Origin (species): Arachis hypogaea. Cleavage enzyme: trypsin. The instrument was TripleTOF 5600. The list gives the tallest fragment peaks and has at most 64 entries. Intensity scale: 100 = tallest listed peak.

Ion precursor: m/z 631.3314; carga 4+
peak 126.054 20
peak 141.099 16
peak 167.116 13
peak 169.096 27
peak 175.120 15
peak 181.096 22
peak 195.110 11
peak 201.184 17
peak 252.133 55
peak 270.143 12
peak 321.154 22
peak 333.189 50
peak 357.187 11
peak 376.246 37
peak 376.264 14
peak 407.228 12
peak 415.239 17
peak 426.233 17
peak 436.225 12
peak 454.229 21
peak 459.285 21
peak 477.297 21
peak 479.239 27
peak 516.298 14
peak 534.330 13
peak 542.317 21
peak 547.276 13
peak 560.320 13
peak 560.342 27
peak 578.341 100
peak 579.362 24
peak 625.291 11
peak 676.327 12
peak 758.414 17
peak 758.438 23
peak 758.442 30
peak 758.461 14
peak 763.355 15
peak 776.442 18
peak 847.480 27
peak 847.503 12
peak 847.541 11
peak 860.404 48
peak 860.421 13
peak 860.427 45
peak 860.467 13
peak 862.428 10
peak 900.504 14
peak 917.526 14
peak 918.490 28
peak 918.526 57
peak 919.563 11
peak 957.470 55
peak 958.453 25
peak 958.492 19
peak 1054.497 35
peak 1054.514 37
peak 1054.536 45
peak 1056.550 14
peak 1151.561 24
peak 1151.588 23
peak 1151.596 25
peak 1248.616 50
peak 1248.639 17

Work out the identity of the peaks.
| m/z | ion |
|---|---|
| 175.12 | y1 |
| 333.19 | y3 |
| 547.28 | y5 |
| 676.33 | y6 |
| 763.36 | y7 |
| 860.40 | y8 |
| 957.47 | y9 |
| 479.24 | y9^2 |
| 1054.51 | y10 |
| 1151.56 | y11 |
| 1248.62 | y12 |
| 376.25 | b1 |
| 477.30 | b2 |
| 578.34 | b3 |
| 776.44 | b5 |
| 847.48 | b6 |
| 918.53 | b7 |
| 459.29 | b2-H2O |
| 560.34 | b3-H2O |
| 758.44 | b5-H2O |
| 900.50 | b7-H2O |
| 169.10 | internal AP |
| 252.13 | internal PTA-H2O |
| 270.14 | internal PTA |
| 454.23 | internal PATSP |

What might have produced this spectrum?
[iTRAQ8plex]-ATTPTAAPATSPPPPPSEVDASR
P(correct): 99%

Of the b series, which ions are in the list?
b1, b2, b3, b5, b6 and b7.